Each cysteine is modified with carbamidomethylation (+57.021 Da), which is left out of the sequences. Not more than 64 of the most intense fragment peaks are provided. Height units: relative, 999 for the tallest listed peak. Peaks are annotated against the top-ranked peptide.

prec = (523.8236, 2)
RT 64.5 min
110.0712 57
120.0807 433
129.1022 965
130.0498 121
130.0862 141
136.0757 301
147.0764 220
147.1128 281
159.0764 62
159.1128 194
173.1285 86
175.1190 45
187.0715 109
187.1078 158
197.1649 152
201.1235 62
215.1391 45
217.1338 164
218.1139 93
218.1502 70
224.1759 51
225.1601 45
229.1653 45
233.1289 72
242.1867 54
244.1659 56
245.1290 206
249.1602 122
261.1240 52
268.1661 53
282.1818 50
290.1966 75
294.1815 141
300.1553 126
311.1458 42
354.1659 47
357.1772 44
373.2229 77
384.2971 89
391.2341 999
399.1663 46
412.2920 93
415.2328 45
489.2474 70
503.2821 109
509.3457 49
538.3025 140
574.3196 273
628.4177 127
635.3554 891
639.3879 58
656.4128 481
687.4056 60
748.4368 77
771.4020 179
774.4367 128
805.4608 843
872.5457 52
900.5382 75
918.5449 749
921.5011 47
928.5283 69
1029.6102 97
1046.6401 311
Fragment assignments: {"y1 +K": 147.11, "y2 +F": 294.18, "y3 +P": 391.23, "y4 +F": 538.30, "y5 +P": 635.36, "y6 +L": 748.44, "y7 +G": 805.46, "y8 +L": 918.54, "b2 +KL": 242.19, "b4 +GL": 412.29, "b5 +P": 509.35, "b6 +F": 656.41, "b8 +PF": 900.54, "y1-18": 129.10, "y1-17": 130.09, "y3-18": 373.22, "b2-18": 224.18, "b2-17": 225.16, "b3-17": 282.18, "b6-17": 639.39, "a4": 384.30, "a6": 628.42, "a8": 872.55, "precursor": 1046.64, "int. PF-28": 217.13, "int. PF": 245.13, "int. GLP": 268.17, "int. GLPF": 415.23, "int. PFPF": 489.25, "imm. F": 120.08}
Proposed peptide: KLGLPFPFK
ID confidence: 99%
Next best: none found
PTMs: none
Precursor error: +0.2 ppm
Intensity explained: 69%
Observed mass: 1045.633 Da

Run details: Digestion of the proteins employed trypsin. Instrument for these spectra: Orbitrap Exploris 480.